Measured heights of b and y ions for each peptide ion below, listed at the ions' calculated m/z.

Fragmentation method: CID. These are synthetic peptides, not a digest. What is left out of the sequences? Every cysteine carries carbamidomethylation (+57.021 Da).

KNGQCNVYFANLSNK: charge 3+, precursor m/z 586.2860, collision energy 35
```
231.14,0.02 [y4++]
243.15,0.04 [b2]
261.16,0.10 [y2]
288.16,0.02 [y5++]
294.63,0.06 [b5++]
300.17,0.04 [b3]
323.68,0.04 [y6++]
348.19,0.73 [y3]
351.65,0.04 [b6++]
397.21,0.23 [y7++]
401.19,0.42 [b7++]
428.23,0.04 [b4]
461.27,0.21 [y4]
478.75,0.44 [y8++]
482.72,0.31 [b8++]
528.28,0.13 [y9++]
556.25,0.35 [b9++]
575.31,0.58 [y5]
646.35,0.50 [y6]
648.79,0.12 [b11++]
665.32,0.06 [y11++]
702.30,0.12 [b6]
705.34,0.25 [b12++]
729.35,0.08 [y12++]
748.85,0.21 [b13++]
757.86,0.17 [y13++]
793.42,1.00 [y7]
801.37,0.38 [b7]
805.87,0.08 [b14++]
814.88,0.40 [y14++]
956.48,0.65 [y8]
964.43,0.12 [b8]
1055.55,0.04 [y9]
```

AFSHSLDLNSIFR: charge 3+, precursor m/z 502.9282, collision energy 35
```
175.12,0.03 [y1]
219.11,0.08 [b2]
261.66,0.05 [y4++]
318.68,0.14 [y5++]
322.19,0.71 [y2]
375.22,0.14 [y6++]
379.68,0.17 [b7++]
432.73,0.14 [y7++]
435.27,0.64 [y3]
436.22,0.75 [b8++]
443.20,0.03 [b4]
493.24,0.61 [b9++]
522.30,0.86 [y4]
536.76,0.44 [b10++]
593.30,0.15 [b11++]
636.35,1.00 [y5]
643.32,0.08 [b6]
644.84,0.27 [y11++]
666.83,0.03 [b12++]
718.37,0.05 [y12++]
749.43,0.05 [y6]
758.35,0.42 [b7]
864.46,0.03 [y7]
871.43,0.27 [b8]
985.47,0.08 [b9]
1072.51,0.03 [b10]
```

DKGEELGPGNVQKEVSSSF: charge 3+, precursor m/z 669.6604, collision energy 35
```
244.13,0.01 [b2]
253.12,0.08 [y2]
340.15,0.03 [y3]
427.18,0.07 [y4]
430.19,0.02 [b4]
456.23,0.02 [y8++]
499.23,0.03 [b10++]
505.76,0.03 [y9++]
526.25,0.03 [y5]
548.77,0.25 [b11++]
559.24,0.04 [b5]
562.78,0.02 [y10++]
612.80,0.05 [b12++]
639.82,0.05 [y12++]
655.29,0.03 [y6]
724.87,0.04 [y14++]
729.34,0.05 [b7]
741.37,0.10 [b14++]
783.39,0.07 [y7]
789.39,0.04 [y15++]
790.90,0.71 [b15++]
826.39,0.02 [b8]
834.42,0.34 [b16++]
877.93,0.45 [b17++]
882.43,0.05 [y17++]
883.42,0.02 [b9]
911.45,0.15 [y8]
921.45,1.00 [b18++]
997.46,0.03 [b10]
1010.52,0.02 [y9]
1096.53,0.03 [b11]
```

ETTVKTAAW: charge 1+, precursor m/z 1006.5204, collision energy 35
```
332.15,0.04 [b3]
431.21,0.11 [b4]
448.22,0.03 [y4]
559.31,0.08 [b5]
576.31,0.23 [y5]
660.36,0.23 [b6]
675.38,0.08 [y6]
731.39,0.45 [b7]
776.43,0.11 [y7]
802.43,1.00 [b8]
877.48,0.01 [y8]
```

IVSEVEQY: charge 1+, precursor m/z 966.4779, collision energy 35
```
310.14,0.05 [y2]
429.23,0.14 [b4]
439.18,0.07 [y3]
528.30,0.32 [b5]
538.25,0.09 [y4]
657.35,0.41 [b6]
667.29,0.05 [y5]
754.33,0.27 [y6]
785.40,1.00 [b7]
```

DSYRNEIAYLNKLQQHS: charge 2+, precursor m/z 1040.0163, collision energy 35
```
371.17,0.02 [y3]
499.23,0.03 [y4]
522.23,0.03 [b4]
612.31,0.09 [y5]
613.30,0.03 [b10++]
636.27,0.04 [b5]
722.38,0.02 [y12++]
740.40,0.07 [y6]
765.32,0.17 [b6]
790.91,0.02 [b13++]
854.45,0.17 [y7]
857.46,0.03 [y14++]
878.40,0.17 [b7]
918.97,0.07 [b15++]
938.99,0.07 [y15++]
949.44,0.24 [b8]
967.53,0.13 [y8]
982.50,0.82 [y16++]
987.50,1.00 [b16++]
1112.50,0.24 [b9]
1130.60,0.14 [y9]
1201.63,0.12 [y10]
1225.58,0.21 [b10]
1314.72,0.06 [y11]
1339.63,0.13 [b11]
1443.76,0.01 [y12]
1467.72,0.16 [b12]
1557.80,0.02 [y13]
1580.81,0.11 [b13]
1708.87,0.11 [b14]
1836.92,0.07 [b15]
```

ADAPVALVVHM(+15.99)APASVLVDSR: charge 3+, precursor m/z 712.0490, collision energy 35
```
238.63,0.01 [y4++]
258.11,0.06 [b3]
262.15,0.27 [y2]
295.17,0.01 [y5++]
355.16,0.04 [b4]
377.18,0.14 [y3]
388.22,0.02 [y7++]
423.74,0.01 [y8++]
454.23,0.06 [b5]
472.26,0.44 [y9++]
476.25,0.51 [y4]
487.28,0.02 [b10++]
525.27,0.09 [b6]
560.79,0.13 [b11++]
581.30,0.06 [y11++]
589.33,0.99 [y5]
596.31,0.55 [b12++]
638.35,0.16 [b7]
644.84,0.21 [b13++]
649.83,0.33 [y12++]
680.36,0.42 [b14++]
688.40,0.24 [y6]
699.36,0.30 [y13++]
723.87,0.06 [b15++]
737.42,0.14 [b8]
748.90,0.44 [y14++]
773.41,0.33 [b16++]
775.43,0.30 [y7]
805.44,0.31 [y15++]
829.95,0.62 [b17++]
836.49,0.05 [b9]
840.96,0.32 [y16++]
846.47,0.10 [y8]
879.48,0.24 [b18++]
890.49,0.23 [y17++]
937.00,0.19 [b19++]
939.02,1.00 [y18++]
943.52,0.72 [y9]
973.55,0.02 [b10]
974.54,0.24 [y19++]
980.51,0.05 [b20++]
1014.56,0.01 [y10]
1032.05,0.04 [y20++]
1120.58,0.03 [b11]
1161.59,0.01 [y11]
1191.62,0.19 [b12]
1359.71,0.01 [b14]
```

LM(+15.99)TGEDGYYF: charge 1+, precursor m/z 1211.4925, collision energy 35
```
419.20,0.02 [b4]
548.24,0.10 [b5]
663.27,0.30 [b6]
664.26,0.04 [y5]
720.29,0.06 [b7]
793.30,0.04 [y6]
850.33,0.10 [y7]
883.35,0.68 [b8]
951.37,0.64 [y8]
1046.41,1.00 [b9]
1098.41,0.04 [y9]
```

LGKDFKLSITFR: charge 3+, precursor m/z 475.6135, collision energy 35
```
171.11,0.03 [b2]
175.12,0.03 [y1]
207.62,0.02 [b4++]
268.66,0.02 [y4++]
299.21,0.06 [b3]
312.18,0.01 [y5++]
322.19,0.07 [y2]
345.20,0.19 [b6++]
368.72,0.10 [y6++]
401.74,0.37 [b7++]
414.23,0.66 [b4]
423.24,0.48 [y3]
432.77,0.35 [y7++]
445.26,0.16 [b8++]
501.80,0.08 [b9++]
506.30,1.00 [y8++]
536.32,0.32 [y4]
552.33,0.04 [b10++]
561.30,0.14 [b5]
563.82,0.42 [y9++]
623.35,0.79 [y5]
625.86,0.07 [b11++]
627.86,0.20 [y10++]
656.37,0.75 [y11++]
689.40,0.28 [b6]
736.44,0.38 [y6]
802.48,0.04 [b7]
889.51,0.03 [b8]
```

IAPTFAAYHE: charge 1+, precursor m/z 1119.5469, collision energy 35
```
448.18,0.09 [y3]
519.22,0.10 [y4]
530.30,0.01 [b5]
590.26,0.10 [y5]
601.33,0.04 [b6]
672.37,0.08 [b7]
737.33,0.10 [y6]
835.43,0.24 [b8]
838.37,0.02 [y7]
935.43,0.98 [y8]
972.49,1.00 [b9]
1006.46,0.05 [y9]
```